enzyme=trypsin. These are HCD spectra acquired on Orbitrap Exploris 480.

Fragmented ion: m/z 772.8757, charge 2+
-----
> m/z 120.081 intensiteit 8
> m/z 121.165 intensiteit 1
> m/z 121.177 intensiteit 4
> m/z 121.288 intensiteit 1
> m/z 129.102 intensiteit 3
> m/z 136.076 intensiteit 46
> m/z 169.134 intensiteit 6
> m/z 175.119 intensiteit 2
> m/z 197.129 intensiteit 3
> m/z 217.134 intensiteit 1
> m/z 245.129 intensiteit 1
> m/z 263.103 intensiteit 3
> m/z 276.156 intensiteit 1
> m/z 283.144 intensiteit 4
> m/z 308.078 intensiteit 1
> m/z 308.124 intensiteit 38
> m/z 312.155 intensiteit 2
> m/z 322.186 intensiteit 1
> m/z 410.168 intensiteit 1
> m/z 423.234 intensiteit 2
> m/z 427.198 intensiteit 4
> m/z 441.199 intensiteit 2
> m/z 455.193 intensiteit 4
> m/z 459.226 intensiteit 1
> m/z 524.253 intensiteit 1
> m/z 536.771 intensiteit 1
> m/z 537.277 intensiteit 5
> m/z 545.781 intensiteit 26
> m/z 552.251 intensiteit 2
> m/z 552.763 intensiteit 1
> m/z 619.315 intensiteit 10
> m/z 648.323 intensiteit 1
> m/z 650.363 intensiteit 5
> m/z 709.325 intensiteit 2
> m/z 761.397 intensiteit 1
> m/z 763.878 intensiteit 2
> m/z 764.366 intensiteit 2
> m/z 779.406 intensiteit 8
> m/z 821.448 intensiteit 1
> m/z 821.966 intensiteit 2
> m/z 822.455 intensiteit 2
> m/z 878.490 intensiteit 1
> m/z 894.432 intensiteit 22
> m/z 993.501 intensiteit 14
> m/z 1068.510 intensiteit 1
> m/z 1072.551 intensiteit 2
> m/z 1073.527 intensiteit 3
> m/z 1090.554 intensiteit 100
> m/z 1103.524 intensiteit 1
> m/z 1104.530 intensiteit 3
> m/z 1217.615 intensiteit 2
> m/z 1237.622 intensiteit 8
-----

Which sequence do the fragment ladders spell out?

Precursor at m/z 772.8757 and 2+, hence neutral mass 1543.737 Da.

The y ions, taken from the C-terminus, build up from water plus a proton (19.018):
y1 175.119: +156.101 = R
y2 322.186: +147.067 = F
y3 423.234: +101.048 = T
y4 537.277: +114.043 = N
y5 650.363: +113.086 = L/I
y6 779.406: +129.043 = E
y7 894.432: +115.026 = D
y8 993.501: +99.069 = V
y9 1090.554: +97.053 = P
y10 1237.622: +147.068 = F
Delta mass, final y ion to intact peptide (MH+): 307.12 = an open gap

b ladder (N-terminus first), start = proton (1.007):
b? 308.124: +307.117 = an open gap
b? 455.193: +147.069 = F
b? 552.251: +97.058 = P

From these steps alone: {307.117}FPVDELNTFR. L stands for leucine or isoleucine, which have the same mass.

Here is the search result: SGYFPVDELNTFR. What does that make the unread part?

307.117 = SGY (calculated 307.117)
Its calculated mass is 1543.731 Da, and the precursor gives 1543.737.

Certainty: 0.99
Peaks accounted for:
120.081: imm(F)
136.076: imm(Y)
169.134: int. PV-CO
175.119: y_1+
197.129: int. PV
217.134: int. FP-CO
245.129: int. FP
308.124: b_3+
312.155: int. PVD
322.186: y_2+
423.234: y_3+
427.198: a_4+
441.199: int. PVDE
455.193: b_4+
459.226: int. FPVD
524.253: a_5+
536.771: y_9-H2O++
537.277: y_4+
545.781: y_9++
552.251: b_5+
619.315: y_10++
650.363: y_5+
761.397: y_6-H2O+
764.366: p-NH3++
779.406: y_6+
894.432: y_7+
993.501: y_8+
1072.551: y_9-H2O+
1073.527: y_9-NH3+
1090.554: y_9+
1237.622: y_10+